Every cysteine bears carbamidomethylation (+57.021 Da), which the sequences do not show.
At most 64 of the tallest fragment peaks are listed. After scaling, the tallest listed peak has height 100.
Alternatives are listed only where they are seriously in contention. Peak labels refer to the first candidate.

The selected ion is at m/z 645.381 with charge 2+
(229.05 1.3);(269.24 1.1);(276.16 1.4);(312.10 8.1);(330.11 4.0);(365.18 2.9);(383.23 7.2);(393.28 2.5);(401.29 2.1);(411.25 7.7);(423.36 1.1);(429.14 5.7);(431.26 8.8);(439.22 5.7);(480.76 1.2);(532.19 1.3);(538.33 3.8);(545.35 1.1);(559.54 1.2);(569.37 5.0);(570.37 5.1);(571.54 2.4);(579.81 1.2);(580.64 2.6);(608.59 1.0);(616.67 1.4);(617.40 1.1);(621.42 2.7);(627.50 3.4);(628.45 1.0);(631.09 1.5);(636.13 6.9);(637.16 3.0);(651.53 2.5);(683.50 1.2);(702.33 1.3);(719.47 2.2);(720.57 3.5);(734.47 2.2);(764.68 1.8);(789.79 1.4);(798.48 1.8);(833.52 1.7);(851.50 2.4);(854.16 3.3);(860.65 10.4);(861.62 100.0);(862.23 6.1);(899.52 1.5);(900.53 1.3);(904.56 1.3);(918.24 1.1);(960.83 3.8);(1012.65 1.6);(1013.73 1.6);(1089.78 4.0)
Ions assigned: y4 = 439.22, y5 = 538.33, y6 = 651.53, y8 = 861.62, y8(2+) = 431.26, y9 = 960.83, y10 = 1089.78, b3 = 330.11, b4 = 429.14, b8 = 851.50, b3-H2O = 312.10, b4-H2O = 411.25, b6-H2O = 621.42, b7-H2O = 734.47, a4 = 401.29
Candidates, best first:
1. EAEVPIIVAVNK(+8) 99%
Theoretical neutral mass: 1288.7482 Da | Matched intensity: 62% | Bond coverage: 6 of 11 | Source protein: Translation initiation factor IF-2 (infB, A6QGG8)

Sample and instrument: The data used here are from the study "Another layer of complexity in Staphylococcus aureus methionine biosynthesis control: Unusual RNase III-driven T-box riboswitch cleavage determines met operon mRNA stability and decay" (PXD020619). The analysed material came from Staphylococcus aureus subsp. aureus str. Newman. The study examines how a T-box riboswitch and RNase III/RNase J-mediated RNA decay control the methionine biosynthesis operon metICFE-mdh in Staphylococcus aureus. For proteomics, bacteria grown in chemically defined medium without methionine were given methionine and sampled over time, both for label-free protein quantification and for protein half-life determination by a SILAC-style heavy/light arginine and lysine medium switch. The proteins underwent trypsin digestion. MS/MS fragmentation: CID. Fragment m/z values are accurate only to about 0.5.